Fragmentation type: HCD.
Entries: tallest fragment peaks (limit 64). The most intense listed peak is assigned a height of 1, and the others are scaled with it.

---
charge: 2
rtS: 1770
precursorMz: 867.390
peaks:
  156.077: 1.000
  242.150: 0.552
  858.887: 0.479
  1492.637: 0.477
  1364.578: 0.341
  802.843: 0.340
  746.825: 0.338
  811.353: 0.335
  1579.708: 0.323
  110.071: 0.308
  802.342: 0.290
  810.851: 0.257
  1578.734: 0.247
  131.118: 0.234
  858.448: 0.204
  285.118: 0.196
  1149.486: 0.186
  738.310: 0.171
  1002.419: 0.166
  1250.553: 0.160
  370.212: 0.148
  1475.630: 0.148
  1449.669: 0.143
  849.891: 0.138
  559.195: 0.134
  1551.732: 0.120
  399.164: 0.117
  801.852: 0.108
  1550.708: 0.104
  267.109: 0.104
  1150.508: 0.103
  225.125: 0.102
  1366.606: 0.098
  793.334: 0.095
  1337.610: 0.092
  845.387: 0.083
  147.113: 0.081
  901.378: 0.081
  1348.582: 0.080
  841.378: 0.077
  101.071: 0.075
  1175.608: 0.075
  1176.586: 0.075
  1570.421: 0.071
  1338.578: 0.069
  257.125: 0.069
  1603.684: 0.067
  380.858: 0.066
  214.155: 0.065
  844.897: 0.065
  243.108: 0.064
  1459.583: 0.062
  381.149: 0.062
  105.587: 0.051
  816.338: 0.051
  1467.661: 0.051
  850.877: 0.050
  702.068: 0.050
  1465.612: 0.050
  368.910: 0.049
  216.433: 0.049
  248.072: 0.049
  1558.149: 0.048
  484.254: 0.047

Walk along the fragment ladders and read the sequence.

The precursor is at m/z 867.390, its charge is 2+, and its neutral mass is 1732.765 Da.

Beginning at water plus a proton (19.018), read the y ions from the C-terminus:
y1 156.077: +137.059 = H
y2 285.118: +129.041 = E
y3 399.164: +114.046 = N
y4 559.195: +160.031 = C(+57.02)
y6 901.378: +342.183 = perhaps R + W (order unknown)
y7 1002.419: +101.041 = T
y8 1149.486: +147.067 = F
y9 1250.553: +101.067 = T
y10 1364.578: +114.025 = N
y11 1492.637: +128.059 = Q
Delta mass, final y ion to intact peptide (MH+): 241.14 = perhaps L/I + Q (order unknown)

Reading the b ions from the N-terminus, with a proton (1.007) as the start:
b2 242.150: +241.143 = perhaps L/I + Q (order unknown)
b3 370.212: +128.062 = Q
b4 484.254: +114.042 = N
b 1175.608: +691.354 = a gap of unknown composition
b 1449.669: +274.061 = perhaps C(+57.02) + N (order unknown)
Last b ion to MH+ minus water: 266.09 = perhaps E + H (order unknown)

These steps get as far as <gap 241.143>QNTFT<gap 342.183>C(cam)NEH, leaving the gaps open.

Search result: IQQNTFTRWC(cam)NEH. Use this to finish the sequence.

241.143 = IQ (calculated 241.143)
342.183 = RW (calculated 342.180)
The peptide's calculated mass is 1732.774 Da.

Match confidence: very strong, 99%
Matched peaks:
mz,ion
101.07,imm(Q)
110.07,imm(H)
156.08,y1
214.16,a2
225.13,b2-NH3
242.15,b2
243.11,int. QN
257.13,int. QQ
267.11,y2-H2O
285.12,y2
370.21,b3
381.15,y3-H2O
399.16,y3
484.25,b4
559.20,y4
738.31,y11-NH3 2+
746.83,y11 2+
801.85,y12-H2O 2+
802.34,y12-NH3 2+
802.84,y12-NH3 2+ isotope
810.85,y12 2+
811.35,y12 2+ isotope
858.89,precursor-NH3 2+
901.38,y6
1002.42,y7
1149.49,y8
1175.61,b9
1250.55,y9
1364.58,y10
1449.67,b11
1475.63,y11-NH3
1492.64,y11
1578.73,b12
1603.68,y12-NH3